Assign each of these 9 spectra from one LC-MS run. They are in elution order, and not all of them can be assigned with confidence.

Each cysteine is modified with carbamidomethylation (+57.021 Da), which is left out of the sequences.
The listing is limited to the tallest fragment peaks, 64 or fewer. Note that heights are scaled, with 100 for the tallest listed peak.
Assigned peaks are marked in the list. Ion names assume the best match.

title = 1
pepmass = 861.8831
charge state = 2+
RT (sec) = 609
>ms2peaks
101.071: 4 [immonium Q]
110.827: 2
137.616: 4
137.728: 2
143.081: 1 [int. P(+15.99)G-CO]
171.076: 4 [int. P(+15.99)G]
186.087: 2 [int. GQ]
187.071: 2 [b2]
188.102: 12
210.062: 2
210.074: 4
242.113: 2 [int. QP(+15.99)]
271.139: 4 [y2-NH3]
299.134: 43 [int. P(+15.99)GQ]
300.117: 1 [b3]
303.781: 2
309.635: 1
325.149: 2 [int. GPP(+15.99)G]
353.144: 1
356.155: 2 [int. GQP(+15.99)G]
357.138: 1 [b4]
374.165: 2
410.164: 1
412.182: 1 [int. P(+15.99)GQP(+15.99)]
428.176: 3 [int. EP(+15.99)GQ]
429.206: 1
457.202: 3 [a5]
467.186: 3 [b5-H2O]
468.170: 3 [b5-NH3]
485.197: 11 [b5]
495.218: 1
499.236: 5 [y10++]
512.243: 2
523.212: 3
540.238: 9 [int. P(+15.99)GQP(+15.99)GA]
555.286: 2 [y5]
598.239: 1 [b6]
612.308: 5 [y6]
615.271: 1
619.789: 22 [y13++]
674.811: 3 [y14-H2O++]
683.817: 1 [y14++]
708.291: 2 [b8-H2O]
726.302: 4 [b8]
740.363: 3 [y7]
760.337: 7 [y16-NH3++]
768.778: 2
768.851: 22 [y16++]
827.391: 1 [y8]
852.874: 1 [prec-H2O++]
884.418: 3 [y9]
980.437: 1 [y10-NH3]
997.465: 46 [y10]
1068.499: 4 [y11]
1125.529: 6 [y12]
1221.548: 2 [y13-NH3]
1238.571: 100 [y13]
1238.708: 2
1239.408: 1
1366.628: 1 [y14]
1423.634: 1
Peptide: GEP(+15.99)GQP(+15.99)GAP(+15.99)GSQGPP(+15.99)GP(+15.99)R (prob. 0.60); else GEP(+15.99)GQP(+15.99)GAP(+15.99)GSQGP(+15.99)P(+15.99)GPR (prob. 0.10); else other (prob. 0.30)

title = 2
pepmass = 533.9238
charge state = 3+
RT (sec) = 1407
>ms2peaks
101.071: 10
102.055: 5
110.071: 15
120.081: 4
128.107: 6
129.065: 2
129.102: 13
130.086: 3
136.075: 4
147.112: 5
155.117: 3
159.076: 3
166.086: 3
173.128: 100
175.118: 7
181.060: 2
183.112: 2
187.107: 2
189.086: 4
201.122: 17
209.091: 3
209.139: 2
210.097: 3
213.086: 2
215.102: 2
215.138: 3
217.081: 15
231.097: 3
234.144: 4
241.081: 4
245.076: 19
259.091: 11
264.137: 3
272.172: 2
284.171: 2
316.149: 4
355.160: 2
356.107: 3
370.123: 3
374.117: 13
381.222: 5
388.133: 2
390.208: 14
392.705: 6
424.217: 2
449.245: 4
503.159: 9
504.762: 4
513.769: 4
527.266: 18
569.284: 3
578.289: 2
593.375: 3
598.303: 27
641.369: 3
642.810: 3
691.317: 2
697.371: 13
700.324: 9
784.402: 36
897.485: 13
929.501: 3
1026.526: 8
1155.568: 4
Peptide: no peptide assigned

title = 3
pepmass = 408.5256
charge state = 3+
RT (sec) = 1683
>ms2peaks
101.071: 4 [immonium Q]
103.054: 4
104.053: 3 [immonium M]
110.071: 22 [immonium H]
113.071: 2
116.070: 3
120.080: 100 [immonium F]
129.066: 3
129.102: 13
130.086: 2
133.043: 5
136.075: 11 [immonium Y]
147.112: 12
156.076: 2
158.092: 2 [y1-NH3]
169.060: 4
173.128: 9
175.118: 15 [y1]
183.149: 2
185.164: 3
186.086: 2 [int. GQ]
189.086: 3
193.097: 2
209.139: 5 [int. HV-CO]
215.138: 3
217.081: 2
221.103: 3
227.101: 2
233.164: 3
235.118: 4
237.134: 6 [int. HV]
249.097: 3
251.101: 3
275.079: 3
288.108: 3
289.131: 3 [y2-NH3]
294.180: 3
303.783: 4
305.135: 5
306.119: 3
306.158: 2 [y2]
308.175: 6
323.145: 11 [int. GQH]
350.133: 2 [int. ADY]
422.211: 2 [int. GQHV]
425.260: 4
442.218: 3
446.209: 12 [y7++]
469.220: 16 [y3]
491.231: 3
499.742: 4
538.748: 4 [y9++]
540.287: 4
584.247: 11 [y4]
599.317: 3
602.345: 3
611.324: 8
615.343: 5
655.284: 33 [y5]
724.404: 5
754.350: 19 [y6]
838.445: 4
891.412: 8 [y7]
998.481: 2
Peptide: FGQHVADYMR (prob. 0.99)
Modified residues: none; Elemental formula: C54H78N16O15S; Precursor error: -0.3 ppm; Share of listed intensity explained: 64%; Protein: Large ribosomal subunit protein uL18 (LOC116297925, A0A6P8IBE7)

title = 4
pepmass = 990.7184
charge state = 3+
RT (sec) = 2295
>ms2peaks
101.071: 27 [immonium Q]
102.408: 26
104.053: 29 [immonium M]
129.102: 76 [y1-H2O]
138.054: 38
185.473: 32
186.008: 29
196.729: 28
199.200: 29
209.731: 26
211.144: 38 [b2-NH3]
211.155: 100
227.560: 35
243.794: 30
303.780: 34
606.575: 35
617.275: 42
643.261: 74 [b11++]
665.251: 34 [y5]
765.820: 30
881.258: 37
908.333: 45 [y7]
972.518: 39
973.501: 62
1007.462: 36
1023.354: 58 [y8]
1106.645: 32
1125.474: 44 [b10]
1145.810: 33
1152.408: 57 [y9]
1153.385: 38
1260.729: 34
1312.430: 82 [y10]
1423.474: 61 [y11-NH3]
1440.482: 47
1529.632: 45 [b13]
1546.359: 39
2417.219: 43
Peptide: KVTDSAM(+15.99)FDNCMLKCEDDQDNCEK picked at isotope +1 (prob. 0.70); else KVTDSAM(+15.99)FDN(+0.98)CMLKCEDDQDNCEK (prob. 0.20)
Protein: Uncharacterized protein LOC116307697 (LOC116307697, A0A6P8J2R6)

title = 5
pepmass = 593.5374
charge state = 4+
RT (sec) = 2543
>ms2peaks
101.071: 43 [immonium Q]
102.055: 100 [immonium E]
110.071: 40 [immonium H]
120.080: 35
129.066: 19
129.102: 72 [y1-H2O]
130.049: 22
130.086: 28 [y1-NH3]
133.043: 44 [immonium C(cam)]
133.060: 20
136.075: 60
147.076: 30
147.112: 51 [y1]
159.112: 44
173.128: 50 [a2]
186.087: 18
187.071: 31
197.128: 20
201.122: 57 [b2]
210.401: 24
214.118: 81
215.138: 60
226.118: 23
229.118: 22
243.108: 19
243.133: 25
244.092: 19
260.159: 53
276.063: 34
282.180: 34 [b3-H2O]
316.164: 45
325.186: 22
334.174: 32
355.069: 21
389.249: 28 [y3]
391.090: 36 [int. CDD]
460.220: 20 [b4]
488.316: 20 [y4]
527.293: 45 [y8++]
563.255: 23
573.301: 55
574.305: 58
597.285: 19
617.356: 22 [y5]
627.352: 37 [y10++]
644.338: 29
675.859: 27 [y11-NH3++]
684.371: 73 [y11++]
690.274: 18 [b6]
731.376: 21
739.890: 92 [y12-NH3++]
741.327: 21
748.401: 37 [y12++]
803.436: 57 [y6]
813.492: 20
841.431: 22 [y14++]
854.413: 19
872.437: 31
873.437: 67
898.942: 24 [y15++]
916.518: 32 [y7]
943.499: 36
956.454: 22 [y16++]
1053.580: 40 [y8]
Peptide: ISVCDDGEQNSIHLWEVNKK (prob. 0.99)
Modified residues: only the fixed ones; Elemental formula: C101H159N29O35S; Precursor error: -2.9 ppm; Share of listed intensity explained: 50%; Protein: Lethal(2) giant larvae protein homolog 1-like isoform X1 (LOC116296285, A0A6P8I5D4)

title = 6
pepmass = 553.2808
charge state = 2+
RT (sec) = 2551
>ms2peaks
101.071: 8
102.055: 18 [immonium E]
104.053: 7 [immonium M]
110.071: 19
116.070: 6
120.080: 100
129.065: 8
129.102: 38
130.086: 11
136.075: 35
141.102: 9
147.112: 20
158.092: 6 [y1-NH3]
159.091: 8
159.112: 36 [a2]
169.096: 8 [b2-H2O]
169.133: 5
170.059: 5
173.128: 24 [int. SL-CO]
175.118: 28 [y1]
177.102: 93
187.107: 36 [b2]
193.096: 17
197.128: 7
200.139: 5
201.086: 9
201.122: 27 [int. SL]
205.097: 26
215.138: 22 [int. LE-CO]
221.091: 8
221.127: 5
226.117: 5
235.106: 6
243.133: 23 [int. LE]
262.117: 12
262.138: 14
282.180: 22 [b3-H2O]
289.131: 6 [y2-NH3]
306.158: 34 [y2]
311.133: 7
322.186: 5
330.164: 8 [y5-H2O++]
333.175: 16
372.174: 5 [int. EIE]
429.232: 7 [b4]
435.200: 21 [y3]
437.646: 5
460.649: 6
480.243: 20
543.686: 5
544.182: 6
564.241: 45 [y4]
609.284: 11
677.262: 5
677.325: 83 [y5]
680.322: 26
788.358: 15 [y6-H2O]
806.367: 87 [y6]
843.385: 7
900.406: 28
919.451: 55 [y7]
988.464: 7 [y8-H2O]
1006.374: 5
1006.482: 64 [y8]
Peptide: VSLEIEEMR (prob. 0.99)
Modified residues: none; Elemental formula: C46H80N12O17S; Precursor error: -1.3 ppm; Share of listed intensity explained: 52%

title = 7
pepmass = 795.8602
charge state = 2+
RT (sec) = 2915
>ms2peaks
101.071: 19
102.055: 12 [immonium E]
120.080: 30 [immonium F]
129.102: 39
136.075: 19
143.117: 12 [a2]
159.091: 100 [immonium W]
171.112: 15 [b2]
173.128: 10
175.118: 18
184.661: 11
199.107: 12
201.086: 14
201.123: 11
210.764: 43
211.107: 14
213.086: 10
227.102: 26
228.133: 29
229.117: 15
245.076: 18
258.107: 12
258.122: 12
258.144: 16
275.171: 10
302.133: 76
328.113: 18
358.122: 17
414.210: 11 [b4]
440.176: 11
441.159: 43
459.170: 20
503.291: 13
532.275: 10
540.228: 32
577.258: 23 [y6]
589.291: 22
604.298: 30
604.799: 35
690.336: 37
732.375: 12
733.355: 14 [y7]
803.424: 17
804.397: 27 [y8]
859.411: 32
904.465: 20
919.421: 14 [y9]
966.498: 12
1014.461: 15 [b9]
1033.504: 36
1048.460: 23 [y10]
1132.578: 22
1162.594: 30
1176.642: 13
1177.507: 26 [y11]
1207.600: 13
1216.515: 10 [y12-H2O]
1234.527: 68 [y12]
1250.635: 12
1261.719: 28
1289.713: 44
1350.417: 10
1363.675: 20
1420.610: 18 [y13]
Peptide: VAWGEEDARPGDAFA (prob. 0.99)
Modified residues: none; Elemental formula: C70H99N19O24; Precursor error: -3.3 ppm; Share of listed intensity explained: 29%; Protein: Myophilin-like isoform X1 (LOC116302598, A0A6P8IMJ4)

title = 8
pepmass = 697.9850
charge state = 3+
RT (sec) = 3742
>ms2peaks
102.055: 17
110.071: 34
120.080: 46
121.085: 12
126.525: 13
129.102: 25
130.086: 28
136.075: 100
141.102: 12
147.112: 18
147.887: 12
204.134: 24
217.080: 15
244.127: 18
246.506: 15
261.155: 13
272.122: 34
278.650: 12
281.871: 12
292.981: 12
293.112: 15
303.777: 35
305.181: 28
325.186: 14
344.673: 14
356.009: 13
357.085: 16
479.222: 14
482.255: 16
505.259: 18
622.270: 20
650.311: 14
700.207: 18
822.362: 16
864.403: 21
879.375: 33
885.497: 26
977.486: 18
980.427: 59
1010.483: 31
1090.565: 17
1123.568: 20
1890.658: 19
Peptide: no reliable match

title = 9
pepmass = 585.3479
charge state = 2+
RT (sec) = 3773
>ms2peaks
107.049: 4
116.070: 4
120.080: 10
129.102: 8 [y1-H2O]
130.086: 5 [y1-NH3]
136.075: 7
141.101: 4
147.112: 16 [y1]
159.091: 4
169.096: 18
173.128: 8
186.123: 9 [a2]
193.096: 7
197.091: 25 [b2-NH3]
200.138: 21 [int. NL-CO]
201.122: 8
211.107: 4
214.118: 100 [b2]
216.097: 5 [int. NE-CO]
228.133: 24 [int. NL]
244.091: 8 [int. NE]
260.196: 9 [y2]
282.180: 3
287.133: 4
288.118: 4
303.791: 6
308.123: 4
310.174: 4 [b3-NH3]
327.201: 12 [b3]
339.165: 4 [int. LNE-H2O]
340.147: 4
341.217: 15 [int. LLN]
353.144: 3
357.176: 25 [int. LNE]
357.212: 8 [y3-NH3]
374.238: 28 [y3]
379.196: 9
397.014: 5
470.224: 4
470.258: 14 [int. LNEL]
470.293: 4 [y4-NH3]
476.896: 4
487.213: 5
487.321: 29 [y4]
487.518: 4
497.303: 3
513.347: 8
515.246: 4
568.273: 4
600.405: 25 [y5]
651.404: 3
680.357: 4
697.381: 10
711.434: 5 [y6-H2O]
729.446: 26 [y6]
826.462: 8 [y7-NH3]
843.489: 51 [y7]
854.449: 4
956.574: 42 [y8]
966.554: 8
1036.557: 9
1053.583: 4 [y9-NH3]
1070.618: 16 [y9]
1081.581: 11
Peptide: VNLNELLNIK (prob. 0.99)
Modified residues: none; Elemental formula: C52H92N14O16; Precursor error: -0.3 ppm; Share of listed intensity explained: 73%; Protein: ZP domain-containing protein-like (LOC116286477, A0A6P8H8V9)

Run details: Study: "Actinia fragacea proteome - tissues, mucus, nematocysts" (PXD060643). The sample is from Actinia fragacea. Conditions of this sample: extract: SDT buffer protein extract, trypsin digest. Digested with trypsin. The instrument in this experiment was Q Exactive HF; ions were fragmented by HCD.